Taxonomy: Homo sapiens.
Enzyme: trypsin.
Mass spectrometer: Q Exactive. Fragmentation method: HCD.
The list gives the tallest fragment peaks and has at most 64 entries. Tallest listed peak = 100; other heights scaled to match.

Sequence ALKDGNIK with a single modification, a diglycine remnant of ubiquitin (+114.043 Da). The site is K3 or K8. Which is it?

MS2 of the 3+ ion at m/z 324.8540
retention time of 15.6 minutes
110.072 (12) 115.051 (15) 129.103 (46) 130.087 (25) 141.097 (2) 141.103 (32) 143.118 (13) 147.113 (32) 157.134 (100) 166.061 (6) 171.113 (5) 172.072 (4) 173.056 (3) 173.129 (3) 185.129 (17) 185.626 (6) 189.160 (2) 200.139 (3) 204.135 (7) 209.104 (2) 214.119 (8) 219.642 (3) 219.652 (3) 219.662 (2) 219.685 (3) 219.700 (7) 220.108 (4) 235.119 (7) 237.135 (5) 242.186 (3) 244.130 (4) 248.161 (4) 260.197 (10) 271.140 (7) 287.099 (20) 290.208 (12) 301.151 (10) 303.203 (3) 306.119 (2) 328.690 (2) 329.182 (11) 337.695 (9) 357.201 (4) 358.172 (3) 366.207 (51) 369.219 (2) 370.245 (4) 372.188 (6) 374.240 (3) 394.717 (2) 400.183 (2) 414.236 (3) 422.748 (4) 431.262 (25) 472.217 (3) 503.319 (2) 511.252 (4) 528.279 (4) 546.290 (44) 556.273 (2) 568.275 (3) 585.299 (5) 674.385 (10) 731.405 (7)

The modified site is K3, giving ALK[GG]DGNIK. Putting the modification on K3 matches y1 at 147.113, y4 at 431.262 and y5 at 546.290; putting it on K8 does not.

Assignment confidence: secure, 99%
Explained peaks:
  157.134 a2
  129.103 y1-H2O
  546.290 y5
  147.113 y1
  130.087 y1-NH3
  431.262 y4
  287.099 internal DGN
  185.129 b2
  260.197 y2
  528.279 y5-H2O
  374.240 y3
  414.236 y4-NH3
  242.186 y2-H2O
  394.717 y6++
  400.183 internal DGNI